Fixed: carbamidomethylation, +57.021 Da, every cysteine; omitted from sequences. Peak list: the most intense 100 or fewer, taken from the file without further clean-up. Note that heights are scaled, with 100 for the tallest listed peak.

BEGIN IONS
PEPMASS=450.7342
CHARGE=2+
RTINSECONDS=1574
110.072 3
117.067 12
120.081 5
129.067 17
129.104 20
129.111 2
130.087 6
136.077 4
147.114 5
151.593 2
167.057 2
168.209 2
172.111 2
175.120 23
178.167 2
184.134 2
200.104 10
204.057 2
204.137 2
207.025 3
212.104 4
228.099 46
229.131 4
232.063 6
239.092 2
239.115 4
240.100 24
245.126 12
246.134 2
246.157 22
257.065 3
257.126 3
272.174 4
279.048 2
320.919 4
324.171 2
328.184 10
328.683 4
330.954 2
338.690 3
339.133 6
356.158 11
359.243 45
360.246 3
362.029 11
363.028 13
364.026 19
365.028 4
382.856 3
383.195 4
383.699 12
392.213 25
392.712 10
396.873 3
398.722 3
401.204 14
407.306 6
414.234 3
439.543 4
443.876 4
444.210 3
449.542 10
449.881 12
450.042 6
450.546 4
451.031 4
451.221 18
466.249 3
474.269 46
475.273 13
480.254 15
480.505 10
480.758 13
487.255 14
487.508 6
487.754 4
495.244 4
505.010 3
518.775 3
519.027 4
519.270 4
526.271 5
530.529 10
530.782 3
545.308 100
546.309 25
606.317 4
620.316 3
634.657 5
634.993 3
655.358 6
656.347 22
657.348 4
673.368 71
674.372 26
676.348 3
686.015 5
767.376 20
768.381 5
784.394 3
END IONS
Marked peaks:
| m/z | ion |
|---|---|
| 175.120 | y1+ +R |
| 246.157 | y2+ +A |
| 359.243 | y3+ +L |
| 474.269 | y4+ +D |
| 545.308 | y5+ +A |
| 673.368 | y6+ +Q |
| 228.099 | b2+ +(+42.01)-GQ |
| 356.158 | b3+ +Q |
| 229.131 | y2-NH3+ |
| 655.358 | y6-H2O+ |
| 656.347 | y6-NH3+ |
| 328.184 | y6-H2O++ |
| 784.394 | y7-NH3+ |
| 392.213 | y7-H2O++ |
| 339.133 | b3-NH3+ |
| 200.104 | a2+ |
| 257.126 | QQ internal |
| 328.683 | y6-H2O++ iso1 |
| 360.246 | y3+ iso1 |
| 392.712 | y7-H2O++ iso1 |
| 475.273 | y4+ iso1 |
| 546.309 | y5+ iso1 |
| 657.348 | y6-NH3+ iso1 |
| 674.372 | y6+ iso1 |
Top candidate: (+42.01)-GQQADLAR
Confidence: 99%
Bond coverage: 6 of 7
Source protein: Cadherin-related family member 5 (CDHR5, Q9HBB8)
Location: 327-334
Neutral mass: 899.454 Da
Order not shown by the fragments: G1-Q2

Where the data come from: The sample comes from Homo sapiens. The protein sample was treated with trypsin for digestion. For these spectra the fragmentation method was HCD.